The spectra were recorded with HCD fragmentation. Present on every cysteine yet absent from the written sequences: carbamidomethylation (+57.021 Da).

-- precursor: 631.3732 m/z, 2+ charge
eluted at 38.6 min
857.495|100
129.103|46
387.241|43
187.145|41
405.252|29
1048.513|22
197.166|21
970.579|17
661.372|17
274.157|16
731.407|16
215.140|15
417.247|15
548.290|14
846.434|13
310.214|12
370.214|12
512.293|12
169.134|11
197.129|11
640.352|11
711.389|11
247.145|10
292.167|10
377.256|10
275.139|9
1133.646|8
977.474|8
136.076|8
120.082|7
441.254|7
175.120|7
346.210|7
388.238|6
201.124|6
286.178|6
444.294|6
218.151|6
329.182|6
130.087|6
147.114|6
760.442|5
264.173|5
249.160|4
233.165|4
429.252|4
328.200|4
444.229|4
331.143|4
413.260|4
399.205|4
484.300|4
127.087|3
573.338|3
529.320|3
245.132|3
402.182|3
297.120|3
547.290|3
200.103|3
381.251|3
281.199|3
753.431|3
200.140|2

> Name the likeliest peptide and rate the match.
#1 KYIPVLMAQAK, probability 0.99

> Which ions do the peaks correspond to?
129.103 [y1-H2O]; 130.087 [y1-NH3]; 136.076 [immonium Y]; 147.114 [y1]; 169.134 [PV-CO internal]; 197.129 [PV internal]; 200.103 [AQ internal]; 200.140 [y2-H2O]; 201.124 [y2-NH3]; 218.151 [y2]; 245.132 [LM internal]; 264.173 [a2]; 274.157 [b2-H2O]; 275.139 [b2-NH3]; 292.167 [b2]; 310.214 [IPV internal]; 328.200 [y3-H2O]; 329.182 [y3-NH3]; 331.143 [MAQ internal]; 346.210 [y3]; 377.256 [a3]; 387.241 [b3-H2O]; 402.182 [MAQA internal]; 405.252 [b3]; 417.247 [y4]; 429.252 [y8 2+]; 441.254 [PVLM internal]; 444.229 [LMAQ internal]; 512.293 [PVLMA internal]; 548.290 [y5]; 640.352 [PVLMAQ internal]; 661.372 [y6]; 760.442 [y7]; 857.495 [y8]; 970.579 [y9]; 1133.646 [y10]